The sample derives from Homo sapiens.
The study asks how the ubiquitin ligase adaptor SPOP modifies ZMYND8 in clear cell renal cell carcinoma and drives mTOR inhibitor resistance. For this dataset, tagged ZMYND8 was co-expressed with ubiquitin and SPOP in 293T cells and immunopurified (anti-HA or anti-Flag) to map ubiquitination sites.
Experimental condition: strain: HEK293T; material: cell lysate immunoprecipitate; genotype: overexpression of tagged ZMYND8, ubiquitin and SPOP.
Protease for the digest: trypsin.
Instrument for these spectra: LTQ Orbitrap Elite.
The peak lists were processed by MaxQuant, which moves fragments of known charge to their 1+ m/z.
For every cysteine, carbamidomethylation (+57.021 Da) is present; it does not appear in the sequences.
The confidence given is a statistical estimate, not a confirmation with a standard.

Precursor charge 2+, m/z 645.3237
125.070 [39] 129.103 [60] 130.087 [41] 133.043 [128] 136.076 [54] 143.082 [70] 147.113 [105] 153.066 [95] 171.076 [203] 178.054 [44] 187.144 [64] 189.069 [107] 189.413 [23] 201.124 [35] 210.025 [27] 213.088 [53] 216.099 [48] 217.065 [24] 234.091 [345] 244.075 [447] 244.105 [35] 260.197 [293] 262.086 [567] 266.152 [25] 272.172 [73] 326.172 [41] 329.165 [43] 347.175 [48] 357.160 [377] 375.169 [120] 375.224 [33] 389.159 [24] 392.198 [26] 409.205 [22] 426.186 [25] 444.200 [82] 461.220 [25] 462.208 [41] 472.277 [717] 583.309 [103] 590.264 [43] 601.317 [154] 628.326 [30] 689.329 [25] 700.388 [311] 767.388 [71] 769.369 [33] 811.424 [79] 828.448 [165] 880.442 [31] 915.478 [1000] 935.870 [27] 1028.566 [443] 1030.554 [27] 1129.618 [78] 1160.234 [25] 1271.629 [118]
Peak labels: y1 +K (147.11), y2 +I (260.20), y3 +D (375.22), y4 +P (472.28), y5 +E (601.32), y6 +V (700.39), y7 +Q (828.45), y8 +S (915.48), y9 +I (1028.57), y10 +T (1129.62), b2 +CT (262.09), b3 +I (375.17), b5 +SQ (590.26), b6 +V (689.33), y1-H2O (129.10), y1-NH3 (130.09), y5-H2O (583.31), y7-NH3 (811.42), b2-H2O (244.08), b3-H2O (357.16), a1 (133.04), a2 (234.09), a3 (347.18), internal IS (201.12), internal PD (213.09), internal SQ (216.10), internal VEP (326.17)
First choice: CTISQVEPDIK (99%)
PTMs: only the fixed ones; Precursor mass error: -0.4 ppm; Cleavages seen: 10 of 10; Source protein: ATP-dependent RNA helicase DDX1 (DDX1, Q92499); Observed mass: 1288.633 Da; Termini: one end was not made by the enzyme